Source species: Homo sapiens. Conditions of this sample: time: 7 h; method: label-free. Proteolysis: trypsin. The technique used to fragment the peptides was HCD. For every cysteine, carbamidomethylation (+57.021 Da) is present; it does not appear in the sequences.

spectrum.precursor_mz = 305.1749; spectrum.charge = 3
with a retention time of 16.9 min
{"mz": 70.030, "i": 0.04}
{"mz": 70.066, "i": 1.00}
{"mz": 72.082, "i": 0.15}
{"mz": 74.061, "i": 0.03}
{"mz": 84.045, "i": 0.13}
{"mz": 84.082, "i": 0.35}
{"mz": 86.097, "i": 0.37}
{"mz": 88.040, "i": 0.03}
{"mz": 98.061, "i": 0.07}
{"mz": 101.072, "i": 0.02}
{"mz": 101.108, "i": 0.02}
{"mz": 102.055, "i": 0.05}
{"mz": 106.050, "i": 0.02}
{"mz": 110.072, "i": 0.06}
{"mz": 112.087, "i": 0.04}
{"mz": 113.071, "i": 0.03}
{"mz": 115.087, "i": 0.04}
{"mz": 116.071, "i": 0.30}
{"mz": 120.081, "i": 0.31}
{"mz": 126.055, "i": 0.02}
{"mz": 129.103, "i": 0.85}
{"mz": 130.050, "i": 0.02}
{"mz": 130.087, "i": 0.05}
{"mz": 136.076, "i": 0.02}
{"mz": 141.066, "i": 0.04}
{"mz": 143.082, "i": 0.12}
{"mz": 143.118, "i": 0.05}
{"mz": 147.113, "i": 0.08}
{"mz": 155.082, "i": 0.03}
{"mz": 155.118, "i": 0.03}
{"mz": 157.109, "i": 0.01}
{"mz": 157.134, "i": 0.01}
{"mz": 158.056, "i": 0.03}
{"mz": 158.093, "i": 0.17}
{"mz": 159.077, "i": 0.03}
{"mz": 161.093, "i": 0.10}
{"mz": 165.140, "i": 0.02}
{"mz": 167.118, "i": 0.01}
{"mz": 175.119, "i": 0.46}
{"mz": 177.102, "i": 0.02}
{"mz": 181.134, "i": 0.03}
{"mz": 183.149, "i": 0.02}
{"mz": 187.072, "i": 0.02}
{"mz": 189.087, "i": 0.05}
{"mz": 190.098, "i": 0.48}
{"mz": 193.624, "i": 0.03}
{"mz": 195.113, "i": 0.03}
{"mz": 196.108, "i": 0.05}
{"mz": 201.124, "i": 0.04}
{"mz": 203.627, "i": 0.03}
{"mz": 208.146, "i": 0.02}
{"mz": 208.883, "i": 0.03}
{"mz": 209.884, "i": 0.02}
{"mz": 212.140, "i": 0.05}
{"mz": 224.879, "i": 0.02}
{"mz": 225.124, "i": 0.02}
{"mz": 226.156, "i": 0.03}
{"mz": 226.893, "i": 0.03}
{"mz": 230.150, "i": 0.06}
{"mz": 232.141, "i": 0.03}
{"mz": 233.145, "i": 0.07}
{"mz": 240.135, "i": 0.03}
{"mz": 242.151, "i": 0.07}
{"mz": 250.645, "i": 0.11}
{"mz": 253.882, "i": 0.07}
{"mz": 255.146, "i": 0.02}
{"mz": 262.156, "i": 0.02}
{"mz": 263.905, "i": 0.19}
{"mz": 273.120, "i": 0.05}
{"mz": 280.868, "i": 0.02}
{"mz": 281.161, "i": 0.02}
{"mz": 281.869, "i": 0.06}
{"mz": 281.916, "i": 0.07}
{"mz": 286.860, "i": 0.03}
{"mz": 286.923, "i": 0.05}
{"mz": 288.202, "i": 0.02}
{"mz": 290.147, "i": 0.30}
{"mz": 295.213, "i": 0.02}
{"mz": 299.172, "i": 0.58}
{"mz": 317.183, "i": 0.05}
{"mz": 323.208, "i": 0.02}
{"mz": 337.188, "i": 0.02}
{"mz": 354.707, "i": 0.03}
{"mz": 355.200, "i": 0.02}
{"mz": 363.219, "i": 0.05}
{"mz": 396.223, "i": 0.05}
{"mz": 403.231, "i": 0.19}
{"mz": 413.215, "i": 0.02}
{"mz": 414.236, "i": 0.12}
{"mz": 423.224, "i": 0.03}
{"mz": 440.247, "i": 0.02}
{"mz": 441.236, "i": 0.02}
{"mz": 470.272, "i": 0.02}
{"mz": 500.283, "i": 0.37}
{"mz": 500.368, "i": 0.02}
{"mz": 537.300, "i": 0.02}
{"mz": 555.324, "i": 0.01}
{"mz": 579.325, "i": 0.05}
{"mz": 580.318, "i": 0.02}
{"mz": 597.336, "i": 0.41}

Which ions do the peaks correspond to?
[(175.119, "y1+ +R"), (290.147, "y2+ +D"), (403.231, "y3+ +L"), (500.283, "y4+ +P"), (250.645, "y4++"), (597.336, "y5+ +P"), (299.172, "y5++"), (363.219, "y6++ +K"), (189.087, "b2+ +ST"), (317.183, "b3+ +K"), (414.236, "b4+ +P"), (157.109, "y1-H2O+"), (158.093, "y1-NH3+"), (273.120, "y2-NH3+"), (579.325, "y5-H2O+"), (354.707, "y6-NH3++"), (396.223, "b4-H2O+"), (161.093, "a2+"), (167.118, "internal PP-CO"), (195.113, "internal PP"), (212.140, "internal TK-H2O"), (226.156, "internal KP"), (230.150, "internal TK"), (323.208, "internal KPP"), (423.224, "internal PPLD"), (70.066, "Imm-P"), (74.061, "Imm-T"), (84.082, "Imm-K-NH3"), (86.097, "Imm-L/I"), (88.040, "Imm-D"), (101.108, "Imm-K"), (112.087, "Imm-R-NH3")]

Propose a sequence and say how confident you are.
STKPPLDR
Confidence: 99%

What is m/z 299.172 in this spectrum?
At m/z 299.172: y5++, corresponding to the last 5 residues (PPLDR), charge 2+.

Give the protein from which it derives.
Lymphocyte cytosolic protein 2 (LCP2, Q13094), residues 238 to 245.